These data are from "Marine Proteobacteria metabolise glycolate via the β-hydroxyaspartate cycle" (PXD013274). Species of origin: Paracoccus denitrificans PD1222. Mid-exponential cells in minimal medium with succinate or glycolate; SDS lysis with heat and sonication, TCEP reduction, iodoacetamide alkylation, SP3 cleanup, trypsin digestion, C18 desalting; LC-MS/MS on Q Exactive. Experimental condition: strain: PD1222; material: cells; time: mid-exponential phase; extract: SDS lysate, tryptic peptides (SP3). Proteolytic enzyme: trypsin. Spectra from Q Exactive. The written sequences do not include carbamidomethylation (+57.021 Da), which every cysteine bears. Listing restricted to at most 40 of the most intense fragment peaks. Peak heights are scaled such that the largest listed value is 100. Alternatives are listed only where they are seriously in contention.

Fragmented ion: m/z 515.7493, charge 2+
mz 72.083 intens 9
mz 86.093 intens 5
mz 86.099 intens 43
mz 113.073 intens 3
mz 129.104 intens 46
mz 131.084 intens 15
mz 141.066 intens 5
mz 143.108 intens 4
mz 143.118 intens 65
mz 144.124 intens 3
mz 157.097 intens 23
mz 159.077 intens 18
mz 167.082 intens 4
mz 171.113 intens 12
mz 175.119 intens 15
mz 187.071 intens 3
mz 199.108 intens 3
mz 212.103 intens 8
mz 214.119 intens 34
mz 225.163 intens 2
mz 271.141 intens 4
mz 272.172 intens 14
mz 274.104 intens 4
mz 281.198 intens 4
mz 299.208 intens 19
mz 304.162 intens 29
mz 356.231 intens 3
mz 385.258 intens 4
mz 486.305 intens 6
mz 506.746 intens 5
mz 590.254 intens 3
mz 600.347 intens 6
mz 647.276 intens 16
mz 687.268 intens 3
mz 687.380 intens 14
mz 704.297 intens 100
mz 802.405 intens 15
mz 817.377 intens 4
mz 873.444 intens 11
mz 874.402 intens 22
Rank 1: GVGIGGGNDER (99%)
Formula: C40H67N15O17
Precursor mass error: +0.1 ppm
Bond coverage: 7 of 10
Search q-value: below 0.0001
From protein: ATP-dependent zinc metalloprotease FtsH (ftsH, A1AZV8)
Position in protein: 263-273
Taxon: Paracoccus denitrificans
Ion assignments: 72.083 imm V; 86.099 imm L/I; 129.104 a2; 143.118 int(GI-CO); 157.097 b2; 171.113 int(GI); 175.119 y1; 214.119 b3; 304.162 y2; 506.746 precursor-H2O^2; 590.254 y5; 647.276 y6; 687.268 y7-NH3; 704.297 y7; 817.377 y8; 874.402 y9